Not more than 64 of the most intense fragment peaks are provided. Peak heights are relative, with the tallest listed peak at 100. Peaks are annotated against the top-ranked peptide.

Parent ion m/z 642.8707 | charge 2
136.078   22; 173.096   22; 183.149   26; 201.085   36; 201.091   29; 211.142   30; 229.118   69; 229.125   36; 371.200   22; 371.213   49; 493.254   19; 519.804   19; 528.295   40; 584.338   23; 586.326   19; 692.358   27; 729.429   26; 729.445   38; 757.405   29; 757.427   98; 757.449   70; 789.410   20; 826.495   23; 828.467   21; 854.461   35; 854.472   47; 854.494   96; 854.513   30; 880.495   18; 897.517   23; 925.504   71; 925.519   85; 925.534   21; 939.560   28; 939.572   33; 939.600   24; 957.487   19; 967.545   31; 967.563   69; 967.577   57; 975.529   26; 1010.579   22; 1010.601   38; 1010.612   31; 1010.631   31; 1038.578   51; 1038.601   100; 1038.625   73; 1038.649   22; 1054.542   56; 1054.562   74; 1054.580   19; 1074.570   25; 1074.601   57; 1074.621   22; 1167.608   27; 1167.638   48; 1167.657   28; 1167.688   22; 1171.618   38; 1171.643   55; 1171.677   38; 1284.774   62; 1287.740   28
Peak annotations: a2 (183.149) | b2 (211.142) | y2-H2O (229.118) | b10++ (519.804) | y5 (528.295) | b11++ (584.338) | y11++ (586.326) | b7 (757.427) | a8 (826.495) | b8 (854.494) | a9 (939.572) | b9 (967.577) | y9 (975.529) | a10 (1010.612) | b10 (1038.601) | y10 (1074.601) | b11 (1167.657) | y11 (1171.643)
Hits:
- IPVSRGFPIAEV (prob. 99%)
Modifications: none | Precursor mass error: +2.4 ppm | Protein: HLA class II histocompatibility antigen, DM alpha chain (HLA-DMA, P28067) | Species: Homo sapiens

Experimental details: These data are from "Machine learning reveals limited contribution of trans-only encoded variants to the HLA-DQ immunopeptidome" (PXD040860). The sample material stems from Homo sapiens. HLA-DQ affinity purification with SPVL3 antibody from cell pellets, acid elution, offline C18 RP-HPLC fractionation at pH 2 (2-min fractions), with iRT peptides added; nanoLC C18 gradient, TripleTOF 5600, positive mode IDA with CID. The sample: run type: fraction series; strain: IHW09084; material: HLA-homozygous B lymphoblastoid cells; medium: RPMI with 15% fetal bovine serum and sodium pyruvate; extract: HLA-DQ-bound peptides (SPVL3 antibody affinity eluate); fraction: RP-HPLC fraction 23. Peptides analyzed as is, no protease digest. Spectra were acquired on TripleTOF 5600.